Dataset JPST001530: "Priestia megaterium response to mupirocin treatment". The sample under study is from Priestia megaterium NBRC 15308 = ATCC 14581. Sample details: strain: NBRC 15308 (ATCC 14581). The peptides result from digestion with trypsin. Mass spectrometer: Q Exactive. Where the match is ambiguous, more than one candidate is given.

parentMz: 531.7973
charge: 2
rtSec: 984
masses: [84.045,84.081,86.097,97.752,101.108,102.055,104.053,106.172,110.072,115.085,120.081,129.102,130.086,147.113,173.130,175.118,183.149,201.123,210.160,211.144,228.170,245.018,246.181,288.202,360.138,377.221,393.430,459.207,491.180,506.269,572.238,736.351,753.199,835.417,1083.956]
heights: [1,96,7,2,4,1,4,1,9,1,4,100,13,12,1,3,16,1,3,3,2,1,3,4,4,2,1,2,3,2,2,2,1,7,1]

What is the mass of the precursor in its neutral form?
Using (m/z − 1.00728) × 2, the mass is 1061.580 Da.

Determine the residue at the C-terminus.
Lysine, K.

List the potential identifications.
KVVTEEMVK
Confidence: 99%

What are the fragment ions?
84.045 imm. E-H2O
84.081 imm. K-NH3
101.108 a1
102.055 imm. E
104.053 imm. M
129.102 y1-H2O
130.086 y1-NH3
147.113 y1
210.160 b2-H2O
211.144 b2-NH3
228.170 b2
246.181 y2
377.221 y3
506.269 y4
736.351 y6
835.417 y7

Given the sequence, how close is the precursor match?
By calculation the m/z is 531.7968, which means an error of +0.9 ppm.

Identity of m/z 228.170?
The ion observed at m/z 228.170 is b2. It represents the first 2 residues (KV), charge 1+.

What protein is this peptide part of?
DUF2533 family protein (BG04_3752, A0A0B6ARM4), residues 71 to 79.

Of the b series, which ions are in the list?
b2.